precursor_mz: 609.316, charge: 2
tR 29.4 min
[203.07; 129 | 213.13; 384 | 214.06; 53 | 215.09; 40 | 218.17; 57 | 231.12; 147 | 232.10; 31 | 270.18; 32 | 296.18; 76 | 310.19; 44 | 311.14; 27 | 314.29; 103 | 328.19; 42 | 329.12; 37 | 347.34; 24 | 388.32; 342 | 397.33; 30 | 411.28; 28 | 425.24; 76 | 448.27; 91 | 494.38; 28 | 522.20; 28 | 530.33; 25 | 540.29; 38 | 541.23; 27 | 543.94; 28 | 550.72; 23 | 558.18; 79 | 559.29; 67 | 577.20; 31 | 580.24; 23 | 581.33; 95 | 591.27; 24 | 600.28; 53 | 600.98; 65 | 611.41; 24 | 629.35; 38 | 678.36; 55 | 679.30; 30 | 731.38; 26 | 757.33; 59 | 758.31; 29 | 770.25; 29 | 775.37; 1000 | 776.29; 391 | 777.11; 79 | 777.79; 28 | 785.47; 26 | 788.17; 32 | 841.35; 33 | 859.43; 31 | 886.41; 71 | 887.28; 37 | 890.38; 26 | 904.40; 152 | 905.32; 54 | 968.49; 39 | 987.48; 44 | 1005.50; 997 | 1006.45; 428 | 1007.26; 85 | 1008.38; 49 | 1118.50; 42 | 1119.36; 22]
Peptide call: VLDDESEAKVL [0.99]
PTMs: none | Theoretical neutral mass: 1216.6187 Da | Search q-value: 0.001 | Observed mass: 1216.617 Da | Termini: one end was not made by the enzyme | Order not fixed by the main ion series: E5-A8, V10-L11
Marked peaks: 213.13 is b2; 231.12 is y2; 310.19 is b3-H2O; 328.19 is b3; 388.32 is y7^2; 425.24 is b4-H2O; 600.28 is parent-H2O^2; 629.35 is y6-NH3; 757.33 is y7-H2O; 770.25 is b7-H2O; 775.37 is y7; 776.29 is y7+i; 841.35 is b8-H2O; 859.43 is b8; 890.38 is y8; 1005.50 is y9; 1006.45 is y9+i; 1118.50 is y10; 1119.36 is y10+i

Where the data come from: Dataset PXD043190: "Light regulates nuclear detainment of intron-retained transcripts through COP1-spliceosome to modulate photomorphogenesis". The sample comes from Arabidopsis thaliana. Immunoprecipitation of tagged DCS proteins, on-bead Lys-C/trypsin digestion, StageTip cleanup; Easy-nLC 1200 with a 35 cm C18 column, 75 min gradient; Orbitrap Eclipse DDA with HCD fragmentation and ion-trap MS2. Sample conditions: genotype: DCS5 overexpression (YFP tag); treatment: immunoprecipitation bait DCS5 (YFP tag). Cleaved with trypsin. MS/MS fragmentation: HCD. MS2 resolution: low (0.5 m/z tolerance).